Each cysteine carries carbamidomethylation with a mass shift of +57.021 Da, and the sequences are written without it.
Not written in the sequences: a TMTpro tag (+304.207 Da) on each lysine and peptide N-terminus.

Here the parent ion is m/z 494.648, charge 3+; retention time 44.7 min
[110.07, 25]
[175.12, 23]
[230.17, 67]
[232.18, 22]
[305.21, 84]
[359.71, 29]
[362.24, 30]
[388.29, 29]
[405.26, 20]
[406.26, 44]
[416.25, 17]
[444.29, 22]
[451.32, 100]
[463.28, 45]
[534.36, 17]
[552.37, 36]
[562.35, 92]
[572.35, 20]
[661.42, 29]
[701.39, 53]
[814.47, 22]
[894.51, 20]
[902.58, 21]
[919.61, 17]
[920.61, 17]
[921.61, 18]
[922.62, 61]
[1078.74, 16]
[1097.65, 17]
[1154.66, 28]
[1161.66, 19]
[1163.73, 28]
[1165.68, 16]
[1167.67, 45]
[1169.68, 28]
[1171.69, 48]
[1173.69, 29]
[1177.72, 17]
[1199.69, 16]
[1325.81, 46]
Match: RQELVTK
Probability correct: 99%
Modified residues: only the fixed ones; Formula: C53[13C]14H118N14[15N]4O18; Backbone bonds with an ion: 4 of 6; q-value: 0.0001; Organism: Mus musculus; Measured neutral mass: 1480.922 Da; Residues whose order the peaks leave open: R1-E3
Explained peaks:
[110.07, 25] [unassigned]
[175.12, 23] [unassigned]
[230.17, 67] [unassigned]
[232.18, 22] [unassigned]
[305.21, 84] [intact tag]
[359.71, 29] [b(3)++]
[362.24, 30] [unassigned]
[388.29, 29] [unassigned]
[405.26, 20] [unassigned]
[406.26, 44] [unassigned]
[416.25, 17] [b(4)++]
[444.29, 22] [unassigned]
[451.32, 100] [y(1)]
[463.28, 45] [unassigned]
[534.36, 17] [y(2)-H2O]
[552.37, 36] [y(2)]
[562.35, 92] [unassigned]
[572.35, 20] [b(2)-NH3]
[661.42, 29] [unassigned]
[701.39, 53] [b(3)-NH3]
[814.47, 22] [b(4)-NH3]
[894.51, 20] [unassigned]
[902.58, 21] [unassigned]
[919.61, 17] [unassigned]
[920.61, 17] [unassigned]
[921.61, 18] [unassigned]
[922.62, 61] [unassigned]
[1078.74, 16] [unassigned]
[1097.65, 17] [unassigned]
[1154.66, 28] [unassigned]
[1161.66, 19] [unassigned]
[1163.73, 28] [unassigned]
[1165.68, 16] [unassigned]
[1167.67, 45] [unassigned]
[1169.68, 28] [unassigned]
[1171.69, 48] [unassigned]
[1173.69, 29] [unassigned]
[1177.72, 17] [unassigned]
[1199.69, 16] [unassigned]
[1325.81, 46] [unassigned]

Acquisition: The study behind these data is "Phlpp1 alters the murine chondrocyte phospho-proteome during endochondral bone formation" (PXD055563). The sample was sourced from Mus musculus. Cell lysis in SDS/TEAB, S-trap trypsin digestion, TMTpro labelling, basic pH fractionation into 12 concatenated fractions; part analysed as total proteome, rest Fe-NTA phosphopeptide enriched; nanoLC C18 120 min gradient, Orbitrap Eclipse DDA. The sample: material: chondrocytes; extract: total protein (unenriched); fraction: 08. Proteolysis: trypsin.